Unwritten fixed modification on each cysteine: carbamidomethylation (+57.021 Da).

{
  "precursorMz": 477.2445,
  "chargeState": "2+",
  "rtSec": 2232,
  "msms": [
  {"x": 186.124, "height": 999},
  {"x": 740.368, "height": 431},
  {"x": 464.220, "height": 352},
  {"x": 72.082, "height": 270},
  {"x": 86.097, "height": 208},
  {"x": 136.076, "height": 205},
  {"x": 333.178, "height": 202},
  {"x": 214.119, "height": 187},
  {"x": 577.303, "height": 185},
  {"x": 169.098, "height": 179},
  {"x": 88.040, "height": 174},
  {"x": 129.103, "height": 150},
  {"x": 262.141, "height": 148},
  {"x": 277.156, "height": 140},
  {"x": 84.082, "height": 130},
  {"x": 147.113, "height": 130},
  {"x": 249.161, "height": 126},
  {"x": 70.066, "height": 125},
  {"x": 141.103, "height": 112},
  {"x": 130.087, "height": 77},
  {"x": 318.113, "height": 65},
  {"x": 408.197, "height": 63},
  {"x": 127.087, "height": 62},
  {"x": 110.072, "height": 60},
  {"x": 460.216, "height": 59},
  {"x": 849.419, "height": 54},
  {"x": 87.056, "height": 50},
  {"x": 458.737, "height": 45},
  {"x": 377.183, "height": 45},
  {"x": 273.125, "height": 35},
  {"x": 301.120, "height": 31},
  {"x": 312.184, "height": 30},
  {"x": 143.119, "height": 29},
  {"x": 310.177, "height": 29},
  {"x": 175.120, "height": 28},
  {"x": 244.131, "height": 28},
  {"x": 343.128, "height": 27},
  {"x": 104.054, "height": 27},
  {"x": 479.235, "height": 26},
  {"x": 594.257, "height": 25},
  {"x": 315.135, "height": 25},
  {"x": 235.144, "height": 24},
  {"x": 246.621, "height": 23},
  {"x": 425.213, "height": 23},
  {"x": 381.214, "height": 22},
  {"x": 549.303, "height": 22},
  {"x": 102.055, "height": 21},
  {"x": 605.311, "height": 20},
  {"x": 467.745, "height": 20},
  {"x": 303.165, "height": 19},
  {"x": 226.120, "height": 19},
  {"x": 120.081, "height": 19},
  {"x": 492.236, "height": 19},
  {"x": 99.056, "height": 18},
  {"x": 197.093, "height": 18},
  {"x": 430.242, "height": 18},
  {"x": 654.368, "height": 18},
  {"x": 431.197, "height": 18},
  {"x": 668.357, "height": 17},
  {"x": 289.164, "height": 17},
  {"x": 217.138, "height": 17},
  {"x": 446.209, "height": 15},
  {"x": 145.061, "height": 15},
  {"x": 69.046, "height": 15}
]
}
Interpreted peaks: y1 (147.113) | y2 (262.141) | y3 (333.178) | y4 (464.220) | y5 (577.303) | y6 (740.368) | b2 (214.119) | b3 (377.183) | y1-H2O (129.103) | y1-NH3 (130.087) | y2-H2O (244.131) | y4-H2O (446.209) | b2-NH3 (197.093) | a1 (87.056) | a2 (186.124) | int YI-CO (249.161) | int YI (277.156) | int MAD (318.113) | int YIM (408.197) | int IMAD (431.197) | int YIMA (479.235) | Imm-V (72.082) | Imm-K-NH3 (84.082) | Imm-L/I (86.097) | Imm-D (88.040) | Imm-M (104.054) | Imm-Y (136.076)
Rank 1: NVYIMADK - 0.99
Mods: none | Theoretical neutral mass: 952.4688 Da | Precursor error: +5.9 ppm | Share of listed intensity explained: 77% | Bonds covered: 6 of 7 | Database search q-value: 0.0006 | Protein: Green fluorescent protein (GFP, P42212) | Location: 149-156 | Measured neutral mass: 952.474 Da | Order taken from the database: N1-V2

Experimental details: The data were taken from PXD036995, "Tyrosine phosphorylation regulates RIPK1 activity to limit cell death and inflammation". Material from Homo sapiens was analysed. The sample: strain: HEK293T; material: cells; genotype: overexpression of Flag-tagged human RIPK1; treatment: anti-Flag pull-down of Flag-RIPK1; extract: anti-Flag immunoprecipitate, in-gel tryptic digest. Digestion enzyme: trypsin. Fragmentation by HCD; spectra measured on Orbitrap Fusion.